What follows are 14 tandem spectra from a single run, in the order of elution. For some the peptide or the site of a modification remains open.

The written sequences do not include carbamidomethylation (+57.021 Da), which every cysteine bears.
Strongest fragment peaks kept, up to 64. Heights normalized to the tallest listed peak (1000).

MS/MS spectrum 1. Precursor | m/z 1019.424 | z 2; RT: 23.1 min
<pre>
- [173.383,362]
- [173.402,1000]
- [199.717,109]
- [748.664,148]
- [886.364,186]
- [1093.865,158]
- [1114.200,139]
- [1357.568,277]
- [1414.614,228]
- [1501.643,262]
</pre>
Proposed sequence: TFCQSGPCTINNAHNTES
Posterior probability: 60%
Neutral mass: 2036.833 Da
Annotation: y8 at 886.364; y12 at 1357.568; y13 at 1414.614; y14 at 1501.643

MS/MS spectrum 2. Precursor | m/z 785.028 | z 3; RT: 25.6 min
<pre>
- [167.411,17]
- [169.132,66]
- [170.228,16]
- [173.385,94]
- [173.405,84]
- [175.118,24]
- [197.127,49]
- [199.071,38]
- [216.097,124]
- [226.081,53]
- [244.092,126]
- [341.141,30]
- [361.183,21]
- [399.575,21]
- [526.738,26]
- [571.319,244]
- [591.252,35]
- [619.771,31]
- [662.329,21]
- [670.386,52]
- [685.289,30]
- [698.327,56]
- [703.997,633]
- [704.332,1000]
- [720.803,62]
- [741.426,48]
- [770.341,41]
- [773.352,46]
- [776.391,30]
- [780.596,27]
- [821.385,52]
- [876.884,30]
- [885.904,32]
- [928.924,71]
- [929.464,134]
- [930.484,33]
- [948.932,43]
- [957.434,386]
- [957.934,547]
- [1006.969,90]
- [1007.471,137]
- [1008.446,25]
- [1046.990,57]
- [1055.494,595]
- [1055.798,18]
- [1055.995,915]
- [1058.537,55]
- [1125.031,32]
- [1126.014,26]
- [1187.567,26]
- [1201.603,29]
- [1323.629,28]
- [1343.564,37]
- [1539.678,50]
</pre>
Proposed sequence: NEPVGSQASCHQEGMAVPIGER
Posterior probability: 99%
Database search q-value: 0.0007
Organism: Ferrimicrobium acidiphilum
Neutral mass: 2352.062 Da
Annotation: y1 at 175.118; a2 at 216.097; b2-H2O at 226.081; b2 at 244.092; b3 at 341.141; y3 at 361.183; y5 at 571.319; y12(2+) at 662.329; y6 at 670.386; y20(3+) at 703.997; y20(3+)+i at 704.332; y7 at 741.426; y15(2+) at 821.385; y16-NH3(2+) at 876.884; y17(2+) at 928.924; y18-NH3(2+) at 948.932; y18(2+) at 957.434; y18(2+)+i at 957.934; y19(2+) at 1006.969; y19(2+)+i at 1007.471; y20-NH3(2+) at 1046.990; y20(2+) at 1055.494; y20(2+)+i at 1055.995; y10 at 1058.537; y12 at 1323.629

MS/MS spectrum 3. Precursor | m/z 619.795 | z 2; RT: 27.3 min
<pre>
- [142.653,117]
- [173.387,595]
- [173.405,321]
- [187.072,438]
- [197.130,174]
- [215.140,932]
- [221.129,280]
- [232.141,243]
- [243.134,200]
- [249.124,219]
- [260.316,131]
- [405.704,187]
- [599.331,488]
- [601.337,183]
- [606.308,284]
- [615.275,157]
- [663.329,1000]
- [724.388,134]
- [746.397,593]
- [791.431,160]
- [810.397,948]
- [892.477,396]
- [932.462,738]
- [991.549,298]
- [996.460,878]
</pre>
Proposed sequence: EIGEFGGM[Oxidation]AVGR
Posterior probability: 90%
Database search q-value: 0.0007
Organism: Ferrimicrobium acidiphilum
Neutral mass: 1237.575 Da
Annotation: int. GE at 187.072; a2 at 215.140; y2 at 232.141; b2 at 243.134; y8(2+) at 405.704; y7-CH4SO at 599.331; y6 at 606.308; b6-H2O at 615.275; y7 at 663.329; y8-CH4SO at 746.397; y8 at 810.397; y10-CH4SO at 932.462; y10 at 996.460

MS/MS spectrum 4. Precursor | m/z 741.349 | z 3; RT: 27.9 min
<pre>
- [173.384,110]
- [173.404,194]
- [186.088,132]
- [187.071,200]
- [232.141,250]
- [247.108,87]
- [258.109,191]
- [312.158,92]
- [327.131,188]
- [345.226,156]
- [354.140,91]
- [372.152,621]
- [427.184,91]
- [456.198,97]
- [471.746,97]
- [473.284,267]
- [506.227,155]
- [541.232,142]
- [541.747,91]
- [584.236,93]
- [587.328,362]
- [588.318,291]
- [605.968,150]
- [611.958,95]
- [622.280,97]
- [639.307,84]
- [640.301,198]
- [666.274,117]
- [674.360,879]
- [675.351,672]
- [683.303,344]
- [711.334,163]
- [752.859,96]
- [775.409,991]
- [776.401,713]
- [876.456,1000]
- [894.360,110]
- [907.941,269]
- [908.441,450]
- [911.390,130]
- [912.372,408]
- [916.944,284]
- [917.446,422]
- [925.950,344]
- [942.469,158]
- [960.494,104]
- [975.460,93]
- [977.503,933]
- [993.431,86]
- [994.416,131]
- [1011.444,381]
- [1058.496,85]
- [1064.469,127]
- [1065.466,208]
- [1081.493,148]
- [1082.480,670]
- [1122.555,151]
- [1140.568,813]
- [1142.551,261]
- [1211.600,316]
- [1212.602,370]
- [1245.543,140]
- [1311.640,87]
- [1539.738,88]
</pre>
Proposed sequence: ADANPDVN[Deamidated]NVAYTTTSNQLGR
Posterior probability: 55%
Other possibilities: ADANPDVNN[Deamidated]VAYTTTSNQLGR (prob. 35%)
Organism: Ferrimicrobium acidiphilum
Neutral mass: 2221.025 Da
Annotation under the best match: int. AN at 186.088; b2 at 187.071; y2 at 232.141; b3 at 258.109; int. PDV at 312.158; int. NPD at 327.131; y3 at 345.226; b4-H2O at 354.140; b4 at 372.152; int. PDVN[Deamidated] at 427.184; y4 at 473.284; b6 at 584.236; y5 at 587.328; b7-NH3 at 666.274; y6 at 674.360; b7 at 683.303; y7 at 775.409; y8 at 876.456; b9-H2O at 894.360; b9 at 912.372; y17-H2O(2+) at 916.944; y17-H2O(2+)+i at 917.446; y17(2+) at 925.950; y9 at 977.503; b10-H2O at 993.431; b10-NH3 at 994.416; b10 at 1011.444; b11-H2O at 1064.469; b11 at 1082.480; y10-H2O at 1122.555; y10 at 1140.568; y11 at 1211.600; y11+i at 1212.602; b12 at 1245.543; y14 at 1539.738

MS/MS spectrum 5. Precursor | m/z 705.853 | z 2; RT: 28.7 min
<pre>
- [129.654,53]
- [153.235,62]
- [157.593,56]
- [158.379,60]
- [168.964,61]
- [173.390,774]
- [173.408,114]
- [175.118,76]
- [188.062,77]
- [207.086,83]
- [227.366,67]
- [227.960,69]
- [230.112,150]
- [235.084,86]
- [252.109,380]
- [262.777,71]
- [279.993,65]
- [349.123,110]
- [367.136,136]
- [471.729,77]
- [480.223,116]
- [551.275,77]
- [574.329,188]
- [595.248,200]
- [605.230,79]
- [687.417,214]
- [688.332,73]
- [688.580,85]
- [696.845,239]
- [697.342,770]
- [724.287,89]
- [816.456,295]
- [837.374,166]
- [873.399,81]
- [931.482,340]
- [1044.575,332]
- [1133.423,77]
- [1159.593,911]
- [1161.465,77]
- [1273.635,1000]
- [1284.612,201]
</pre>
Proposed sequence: HNDLDQ[Deamidated]IGQTLR
Posterior probability: 99%
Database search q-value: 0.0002
Organism: Ferrimicrobium acidiphilum
Neutral mass: 1409.691 Da
Annotation: y1 at 175.118; int. QT at 230.112; b2-NH3 at 235.084; b2 at 252.109; b3-H2O at 349.123; b3 at 367.136; b4 at 480.223; y5 at 574.329; b5 at 595.248; y6 at 687.417; p-H2O(2+) at 696.845; p-NH3(2+) at 697.342; b6 at 724.287; y7 at 816.456; b7 at 837.374; y8 at 931.482; y9 at 1044.575; y10 at 1159.593; y11 at 1273.635

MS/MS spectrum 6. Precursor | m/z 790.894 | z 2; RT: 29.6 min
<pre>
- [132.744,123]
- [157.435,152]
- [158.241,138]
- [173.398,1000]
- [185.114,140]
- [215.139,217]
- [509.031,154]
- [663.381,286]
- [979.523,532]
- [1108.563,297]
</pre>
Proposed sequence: ELTEESTQGAGFLAK
Posterior probability: 60%
Neutral mass: 1579.773 Da
Annotation: a2 at 215.139; y7 at 663.381; y10 at 979.523; y11 at 1108.563

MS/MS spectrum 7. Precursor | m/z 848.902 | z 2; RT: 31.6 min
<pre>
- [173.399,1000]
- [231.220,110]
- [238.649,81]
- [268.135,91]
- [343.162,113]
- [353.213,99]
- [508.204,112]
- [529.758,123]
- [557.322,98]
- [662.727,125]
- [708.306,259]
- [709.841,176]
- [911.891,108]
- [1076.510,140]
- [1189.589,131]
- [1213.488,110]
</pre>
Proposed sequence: GHGAGAGEAPATVLNDIM[Oxidation]
Posterior probability: 60%
Neutral mass: 1695.789 Da
Annotation: int. LND at 343.162; y4 at 508.204; b13-H2O(2+) at 529.758; b9 at 708.306; b16(2+) at 709.841; b13 at 1076.510; b14 at 1189.589

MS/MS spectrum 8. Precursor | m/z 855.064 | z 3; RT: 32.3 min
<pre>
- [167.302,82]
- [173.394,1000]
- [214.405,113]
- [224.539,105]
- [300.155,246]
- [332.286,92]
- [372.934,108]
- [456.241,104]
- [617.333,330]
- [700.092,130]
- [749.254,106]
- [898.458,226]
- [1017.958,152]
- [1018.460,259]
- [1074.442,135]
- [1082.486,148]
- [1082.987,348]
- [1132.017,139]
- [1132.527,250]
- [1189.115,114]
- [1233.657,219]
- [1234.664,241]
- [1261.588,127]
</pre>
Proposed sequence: GELVEDNSTENIFTDPQHPYTR isolated at M+1
Posterior probability: 90%
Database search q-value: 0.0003
Organism: Ferrimicrobium acidiphilum
Neutral mass: 2562.170 Da (M+1 peak)
Annotation: b3 at 300.155; y7 at 898.458; y17(2+) at 1017.958; y17(2+)+i at 1018.460; b10 at 1074.442; y18(2+) at 1082.486; y18(2+)+i at 1082.987; y19(2+) at 1132.017; y19(2+)+i at 1132.527; y10 at 1261.588

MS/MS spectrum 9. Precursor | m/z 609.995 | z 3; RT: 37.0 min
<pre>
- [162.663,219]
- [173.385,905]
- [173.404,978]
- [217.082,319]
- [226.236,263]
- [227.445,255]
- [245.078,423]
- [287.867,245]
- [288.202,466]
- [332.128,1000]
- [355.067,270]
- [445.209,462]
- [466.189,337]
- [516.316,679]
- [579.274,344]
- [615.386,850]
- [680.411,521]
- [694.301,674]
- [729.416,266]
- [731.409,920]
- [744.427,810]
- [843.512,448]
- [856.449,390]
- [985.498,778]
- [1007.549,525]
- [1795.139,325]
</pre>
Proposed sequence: DELAKEGIEVEVIDLR
Posterior probability: 90%
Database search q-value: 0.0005
Organism: Ferrimicrobium acidiphilum
Neutral mass: 1826.963 Da
Annotation: a2 at 217.082; b2 at 245.078; y2 at 288.202; y4 at 516.316; y5 at 615.386; y6 at 744.427; y7 at 843.512; b8 at 856.449; b9 at 985.498

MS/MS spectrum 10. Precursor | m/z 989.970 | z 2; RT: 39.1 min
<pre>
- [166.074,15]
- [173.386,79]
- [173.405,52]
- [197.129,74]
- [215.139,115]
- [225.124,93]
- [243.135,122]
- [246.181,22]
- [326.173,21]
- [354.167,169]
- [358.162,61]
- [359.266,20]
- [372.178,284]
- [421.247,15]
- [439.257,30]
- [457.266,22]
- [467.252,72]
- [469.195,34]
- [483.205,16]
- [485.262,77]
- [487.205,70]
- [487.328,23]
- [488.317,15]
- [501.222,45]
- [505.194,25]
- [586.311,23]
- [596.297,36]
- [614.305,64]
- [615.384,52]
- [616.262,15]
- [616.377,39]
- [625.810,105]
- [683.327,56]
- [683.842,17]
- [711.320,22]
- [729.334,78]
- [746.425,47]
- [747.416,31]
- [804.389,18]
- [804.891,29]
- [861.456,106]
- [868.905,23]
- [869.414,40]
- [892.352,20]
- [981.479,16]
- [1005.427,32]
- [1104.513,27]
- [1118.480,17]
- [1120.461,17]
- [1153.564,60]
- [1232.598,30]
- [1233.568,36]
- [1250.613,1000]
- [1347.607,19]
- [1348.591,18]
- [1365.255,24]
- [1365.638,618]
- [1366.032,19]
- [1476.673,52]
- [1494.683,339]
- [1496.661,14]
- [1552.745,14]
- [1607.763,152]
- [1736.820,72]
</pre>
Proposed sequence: EIELEDPYEN[Deamidated]MGAQLVK
Posterior probability: 98%
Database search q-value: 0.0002
Organism: Ferrimicrobium acidiphilum
Neutral mass: 1977.925 Da
Annotation: a2 at 215.139; b2-H2O at 225.124; b2 at 243.135; y2 at 246.181; b3-H2O at 354.167; int. LED at 358.162; y3 at 359.266; b3 at 372.178; a4 at 457.266; b4-H2O at 467.252; b4 at 485.262; int. ELED at 487.205; y4 at 487.328; int. EDPY at 505.194; a5 at 586.311; b5-H2O at 596.297; b5 at 614.305; y6 at 615.384; y11(2+) at 625.810; y12(2+) at 683.327; b6-H2O at 711.320; b6 at 729.334; y7 at 746.425; y14(2+) at 804.389; y14(2+)+i at 804.891; y8 at 861.456; y15(2+) at 868.905; y15(2+)+i at 869.414; b9 at 1118.480; y10 at 1153.564; y11-H2O at 1232.598; y11 at 1250.613; y12 at 1365.638; y13-H2O at 1476.673; y13 at 1494.683; y14 at 1607.763; y15 at 1736.820

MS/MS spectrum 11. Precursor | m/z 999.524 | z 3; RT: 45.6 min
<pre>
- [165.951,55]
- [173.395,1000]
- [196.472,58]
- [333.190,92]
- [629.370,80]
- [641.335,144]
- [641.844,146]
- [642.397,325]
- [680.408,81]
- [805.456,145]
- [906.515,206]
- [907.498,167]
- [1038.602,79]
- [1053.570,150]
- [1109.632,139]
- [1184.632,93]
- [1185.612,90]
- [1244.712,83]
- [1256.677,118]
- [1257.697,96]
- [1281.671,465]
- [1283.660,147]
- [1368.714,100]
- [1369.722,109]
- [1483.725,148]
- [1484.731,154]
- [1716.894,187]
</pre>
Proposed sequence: VDRLPVGSTIAFSGLDSPMFTYPLVGTR
Posterior probability: 90%
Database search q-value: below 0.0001
Organism: Ferrimicrobium acidiphilum
Neutral mass: 2995.550 Da
Annotation: y3 at 333.190; y11(2+) at 641.335; y6 at 642.397; b6 at 680.408; y7 at 805.456; y8 at 906.515; b9-H2O at 907.498; b10 at 1038.602; y9 at 1053.570; b11 at 1109.632; y10 at 1184.632; b12 at 1256.677; y11 at 1281.671; y12 at 1368.714; y12+i at 1369.722; y13 at 1483.725; y13+i at 1484.731

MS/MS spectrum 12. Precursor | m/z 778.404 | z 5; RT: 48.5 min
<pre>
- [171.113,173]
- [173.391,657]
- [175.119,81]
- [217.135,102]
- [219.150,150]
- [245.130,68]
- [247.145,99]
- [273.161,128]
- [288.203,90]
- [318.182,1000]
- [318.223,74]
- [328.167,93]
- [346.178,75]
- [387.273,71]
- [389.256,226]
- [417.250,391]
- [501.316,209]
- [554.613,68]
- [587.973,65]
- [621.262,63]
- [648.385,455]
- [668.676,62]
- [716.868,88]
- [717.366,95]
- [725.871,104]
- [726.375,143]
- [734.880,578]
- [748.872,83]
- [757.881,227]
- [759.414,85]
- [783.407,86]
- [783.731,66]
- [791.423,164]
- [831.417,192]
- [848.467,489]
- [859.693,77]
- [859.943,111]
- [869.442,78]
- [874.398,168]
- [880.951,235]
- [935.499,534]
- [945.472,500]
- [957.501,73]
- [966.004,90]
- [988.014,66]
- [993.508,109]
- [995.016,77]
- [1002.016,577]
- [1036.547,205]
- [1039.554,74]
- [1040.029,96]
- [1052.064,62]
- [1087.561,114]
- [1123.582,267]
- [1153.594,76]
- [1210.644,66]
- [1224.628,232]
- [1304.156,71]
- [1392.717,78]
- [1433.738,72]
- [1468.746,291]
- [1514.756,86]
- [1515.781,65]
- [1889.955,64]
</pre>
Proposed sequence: AVFVPN[Deamidated]ASYSGPVKPSLSQFVELPFTSTSAEFNVLR isolated at M+1
Posterior probability: 75%
Other possibilities: AVFVPNASYSGPVKPSLSQ[Deamidated]FVELPFTSTSAEFNVLR isolated at M+1 (prob. 15%)
Organism: Ferrimicrobium acidiphilum
Neutral mass: 3886.984 Da (M+1 peak)
Annotation under the best match: b2 at 171.113; y1 at 175.119; int. PF-CO at 217.135; int. VF-CO at 219.150; int. PF at 245.130; int. VF at 247.145; y2 at 288.203; b3 at 318.182; int. PFT-H2O at 328.167; int. PFT at 346.178; y3 at 387.273; a4 at 389.256; b4 at 417.250; y4 at 501.316; y5 at 648.385; y13-H2O(2+) at 725.871; y13-H2O(2+)+i at 726.375; y13(2+) at 734.880; y6-H2O at 759.414; y14(2+) at 791.423; y7 at 848.467; y8 at 935.499; b19(2+) at 966.004; y9 at 1036.547; y10 at 1123.582; b22(2+) at 1153.594; y11 at 1224.628; y13 at 1468.746; b15 at 1515.781

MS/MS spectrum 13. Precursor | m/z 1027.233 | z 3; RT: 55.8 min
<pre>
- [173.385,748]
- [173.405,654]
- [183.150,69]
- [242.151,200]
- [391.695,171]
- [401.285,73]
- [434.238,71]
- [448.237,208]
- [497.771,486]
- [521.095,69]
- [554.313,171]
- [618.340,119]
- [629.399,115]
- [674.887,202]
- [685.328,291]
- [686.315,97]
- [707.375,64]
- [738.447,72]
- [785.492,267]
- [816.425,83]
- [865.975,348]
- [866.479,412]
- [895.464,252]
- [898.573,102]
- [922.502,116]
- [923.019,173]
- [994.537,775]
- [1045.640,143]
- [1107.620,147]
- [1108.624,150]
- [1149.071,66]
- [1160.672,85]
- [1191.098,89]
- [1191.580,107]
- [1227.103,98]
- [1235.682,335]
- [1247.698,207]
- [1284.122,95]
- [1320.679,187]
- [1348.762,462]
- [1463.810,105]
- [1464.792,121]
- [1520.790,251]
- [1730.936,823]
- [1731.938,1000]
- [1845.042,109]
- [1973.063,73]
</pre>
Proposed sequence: DRLDANPLVIQLPIGSESDFLGVIDLLR isolated at M+1
Posterior probability: 99%
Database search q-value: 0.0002
Organism: Ferrimicrobium acidiphilum
Neutral mass: 3078.677 Da (M+1 peak)
Annotation: int. IQ at 242.151; b7(2+) at 391.695; y3 at 401.285; b8(2+) at 448.237; b9(2+) at 497.771; b10(2+) at 554.313; b11(2+) at 618.340; y5 at 629.399; b12(2+) at 674.887; b6 at 685.328; y7 at 785.492; y16(2+) at 865.975; y16(2+)+i at 866.479; b8 at 895.464; y8 at 898.573; y17(2+) at 922.502; b9 at 994.537; y9 at 1045.640; b10 at 1107.620; b10+i at 1108.624; y10 at 1160.672; b11 at 1235.682; y11 at 1247.698; b12 at 1348.762; y14 at 1520.790; y16 at 1730.936; y16+i at 1731.938

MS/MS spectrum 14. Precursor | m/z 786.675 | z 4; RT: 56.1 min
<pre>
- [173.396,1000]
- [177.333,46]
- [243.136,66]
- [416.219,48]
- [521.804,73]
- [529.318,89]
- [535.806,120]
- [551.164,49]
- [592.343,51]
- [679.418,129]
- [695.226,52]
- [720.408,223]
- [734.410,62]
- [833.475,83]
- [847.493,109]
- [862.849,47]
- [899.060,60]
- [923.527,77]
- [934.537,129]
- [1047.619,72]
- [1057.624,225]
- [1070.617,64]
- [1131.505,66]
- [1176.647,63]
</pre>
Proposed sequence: IELDSADSIADVVASQLSGTIPIIVSSGSLGK isolated at M+1
Posterior probability: 60%
Neutral mass: 3142.671 Da (M+1 peak)
Annotation: b2 at 243.136; y11(2+) at 529.318; y8 at 734.410; y9 at 847.493; y11 at 1057.624

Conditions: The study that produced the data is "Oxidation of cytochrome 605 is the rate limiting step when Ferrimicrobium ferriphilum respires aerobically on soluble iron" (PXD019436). This sample is of Ferrimicrobium acidiphilum DSM 19497 origin. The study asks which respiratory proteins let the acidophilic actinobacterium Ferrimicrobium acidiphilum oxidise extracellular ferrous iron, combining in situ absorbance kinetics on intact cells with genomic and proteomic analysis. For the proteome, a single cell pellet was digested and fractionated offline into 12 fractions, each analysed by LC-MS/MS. The sample: run type: fraction series; strain: DSM 19497; material: cells; fraction: basic reverse phase fraction 05. Protein cleavage by trypsin. Fragmentation: HCD; instrument: Orbitrap Fusion.